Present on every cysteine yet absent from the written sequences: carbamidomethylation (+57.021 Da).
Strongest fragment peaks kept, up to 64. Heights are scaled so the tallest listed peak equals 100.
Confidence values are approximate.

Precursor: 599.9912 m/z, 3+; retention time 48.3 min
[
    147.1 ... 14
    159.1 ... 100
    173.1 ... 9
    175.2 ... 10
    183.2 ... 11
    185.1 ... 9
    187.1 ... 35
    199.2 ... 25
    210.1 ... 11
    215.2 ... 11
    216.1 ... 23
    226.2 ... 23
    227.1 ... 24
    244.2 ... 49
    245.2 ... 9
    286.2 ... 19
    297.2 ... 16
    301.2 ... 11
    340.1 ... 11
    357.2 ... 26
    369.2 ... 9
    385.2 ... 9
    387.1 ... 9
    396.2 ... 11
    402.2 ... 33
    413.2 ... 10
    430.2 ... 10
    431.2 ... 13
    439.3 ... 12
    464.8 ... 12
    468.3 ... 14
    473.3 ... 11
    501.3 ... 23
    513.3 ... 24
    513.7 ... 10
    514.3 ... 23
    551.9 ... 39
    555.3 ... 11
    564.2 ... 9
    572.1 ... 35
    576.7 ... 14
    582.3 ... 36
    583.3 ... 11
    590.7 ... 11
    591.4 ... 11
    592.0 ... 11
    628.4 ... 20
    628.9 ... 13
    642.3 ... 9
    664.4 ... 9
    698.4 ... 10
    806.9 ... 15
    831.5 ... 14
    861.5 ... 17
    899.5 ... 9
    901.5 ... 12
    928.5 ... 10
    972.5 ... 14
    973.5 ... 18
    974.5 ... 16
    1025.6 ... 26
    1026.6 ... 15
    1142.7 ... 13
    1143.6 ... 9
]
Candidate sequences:
1. SVNEILGLAESSPKEPK, probability 99%
Formula: C78H132N20O28
Precursor mass error: -0.1 ppm
Share of listed intensity explained: 38%
Organism: Mus musculus
Order taken from the database: S1-V2, N3-E4, G7-L8, S11-P13, K14-E15
Assigned peaks: 147.1 (y1); 159.1 (a2); 187.1 (b2); 226.2 (y2-H2O); 244.2 (y2); 301.2 (b3 or y8 3+); 402.2 (a4); 430.2 (b4); 501.3 (y4); 513.7 (b10 2+); 572.1 (y11 2+); 592.0 (b12-H2O 2+); 628.4 (y12 2+ or a6); 901.5 (y8); 972.5 (y9); 1142.7 (y11); 1143.6 (y11 iso1)

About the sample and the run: Species: Mus musculus. Conditions of this sample: strain: embryonic stem cells; material: nuclear extract; genotype: FLAG-BMAL1 expressing; treatment: anti-FLAG immunoprecipitation; extract: anti-FLAG pull-down, on-bead tryptic digest. enzyme=trypsin. Mass spectrometer LTQ Orbitrap, fragmentation HCD. Fragment masses are of low resolution, good to about 0.5 m/z.